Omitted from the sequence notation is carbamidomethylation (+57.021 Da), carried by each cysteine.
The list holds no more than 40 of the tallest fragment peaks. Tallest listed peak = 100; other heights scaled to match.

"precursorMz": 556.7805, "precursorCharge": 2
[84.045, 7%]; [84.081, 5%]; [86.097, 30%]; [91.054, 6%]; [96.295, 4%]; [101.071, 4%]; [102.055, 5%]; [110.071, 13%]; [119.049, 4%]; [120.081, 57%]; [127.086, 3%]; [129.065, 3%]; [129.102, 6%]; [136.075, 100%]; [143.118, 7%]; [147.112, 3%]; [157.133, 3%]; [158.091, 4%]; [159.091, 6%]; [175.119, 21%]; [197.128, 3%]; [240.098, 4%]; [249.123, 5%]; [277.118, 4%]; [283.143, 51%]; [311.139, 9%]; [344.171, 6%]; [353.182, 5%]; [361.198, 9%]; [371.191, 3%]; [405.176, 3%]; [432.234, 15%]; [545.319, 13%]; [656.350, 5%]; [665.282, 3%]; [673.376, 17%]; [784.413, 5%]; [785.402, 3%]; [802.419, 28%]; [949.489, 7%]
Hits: {"YFEQLAWR": 0.99}
Calculated mass: 1111.5451 Da
Mass error: +1.2 ppm
Backbone bonds with an ion: 7 of 7
Protein's organism: Escherichia coli
Matched peaks:
175.119 → y1
361.198 → y2
432.234 → y3
545.319 → y4
673.376 → y5
802.419 → y6
949.489 → y7
311.139 → b2
158.091 → y1-17
344.171 → y2-17
656.350 → y5-17
784.413 → y6-18
283.143 → a2
249.123 → internal FE-28
277.118 → internal FE
353.182 → internal EQL-18
371.191 → internal EQL
405.176 → internal FEQ
84.045 → E-18 immonium
86.097 → L/I immonium
101.071 → Q immonium
102.055 → E immonium
120.081 → F immonium
136.075 → Y immonium
159.091 → W immonium

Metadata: The sample analysed here came from Escherichia coli. Protease for the digest: trypsin. Tandem mass spectra were obtained on Q Exactive by means of HCD fragmentation.